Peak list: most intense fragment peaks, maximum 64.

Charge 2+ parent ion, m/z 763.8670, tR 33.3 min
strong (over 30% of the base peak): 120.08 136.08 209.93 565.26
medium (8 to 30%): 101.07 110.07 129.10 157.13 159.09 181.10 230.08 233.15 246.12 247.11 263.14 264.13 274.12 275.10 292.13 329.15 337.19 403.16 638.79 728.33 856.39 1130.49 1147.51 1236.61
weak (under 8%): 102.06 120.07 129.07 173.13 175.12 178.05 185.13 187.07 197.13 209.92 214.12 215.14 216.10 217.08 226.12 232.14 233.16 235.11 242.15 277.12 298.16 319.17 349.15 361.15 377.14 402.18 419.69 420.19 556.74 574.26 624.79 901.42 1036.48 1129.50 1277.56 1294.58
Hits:
- QYQGGREVNDFIT (0.75)
Marked peaks:
imm(F)	120.08
b10-18(2+)	565.26
imm(Y)	136.08
a2	264.13
b10	1147.51
a1	101.07
b10-17	1130.49
b2	292.13
b2-17	275.10
b3-17	403.16
b2-18	274.12
y2	233.15
b11-18(2+)	638.79
int ND	230.08
int VND	329.15
y2-18	215.14
b11-17	1277.56
b10(2+)	574.26
b3	420.19
b11	1294.58
b3-18	402.18
y1	120.07
int YQG	349.15
int NDF	377.14
b8-17	901.42
y1-18	102.06
b10-18	1129.50
int VN	214.12

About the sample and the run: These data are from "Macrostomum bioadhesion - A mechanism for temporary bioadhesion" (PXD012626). Source species: Macrostomum lignano. Enzyme: trypsin. Fragmentation: HCD; instrument: Q Exactive.